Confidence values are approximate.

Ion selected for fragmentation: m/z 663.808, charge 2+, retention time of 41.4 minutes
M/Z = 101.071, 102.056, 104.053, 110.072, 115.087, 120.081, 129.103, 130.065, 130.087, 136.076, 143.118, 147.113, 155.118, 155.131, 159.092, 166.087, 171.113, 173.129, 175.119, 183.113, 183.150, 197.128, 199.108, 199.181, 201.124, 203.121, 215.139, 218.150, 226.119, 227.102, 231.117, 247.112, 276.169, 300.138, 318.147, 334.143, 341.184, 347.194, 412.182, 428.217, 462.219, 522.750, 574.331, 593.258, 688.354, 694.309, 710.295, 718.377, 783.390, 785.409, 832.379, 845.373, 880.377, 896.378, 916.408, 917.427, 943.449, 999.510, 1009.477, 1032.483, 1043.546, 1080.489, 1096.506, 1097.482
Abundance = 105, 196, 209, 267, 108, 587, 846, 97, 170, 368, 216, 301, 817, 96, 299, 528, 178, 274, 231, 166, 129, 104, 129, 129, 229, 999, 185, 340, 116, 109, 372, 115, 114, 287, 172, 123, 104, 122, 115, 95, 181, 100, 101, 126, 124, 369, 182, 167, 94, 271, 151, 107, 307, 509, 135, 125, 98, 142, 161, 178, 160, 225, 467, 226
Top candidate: VMSLWTM(ox)DEAK 60% or VMSLW(ox)TMDEAK 40%
From protein: Phosphoenolpyruvate-protein phosphotransferase (ptsP, B0MJA7)
Ions assigned (best match): 147.113 y(1), 218.150 y(2), 347.194 y(3), 462.219 y(4), 710.295 y(6), 896.378 y(7), 1009.477 y(8), 1096.506 y(9), 231.117 b(2), 318.147 b(3), 129.103 y(1)-H2O, 130.087 y(1)-NH3, 201.124 y(2)-NH3, 832.379 y(7)-CH4SO, 300.138 b(3)-H2O, 203.121 a(2), 102.056 imm E, 104.053 imm M, 159.092 imm W

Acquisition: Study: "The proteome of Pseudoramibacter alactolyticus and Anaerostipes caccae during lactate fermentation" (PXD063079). Species listed for the study: Anaerostipes caccae and Pseudoramibacter alactolyticus. Mid-exponential cell pellets lysed by bead beating in deoxycholate/B-PER, TCA precipitation, reduction/alkylation, trypsin digestion, C18 tip cleanup; label-free nanoLC-MS/MS on Q Exactive, C18, positive mode, Top10 DDA. Sample conditions: material: cells; time: mid-exponential phase. The peptides come from proteins digested with trypsin. Acquired on Q Exactive with HCD.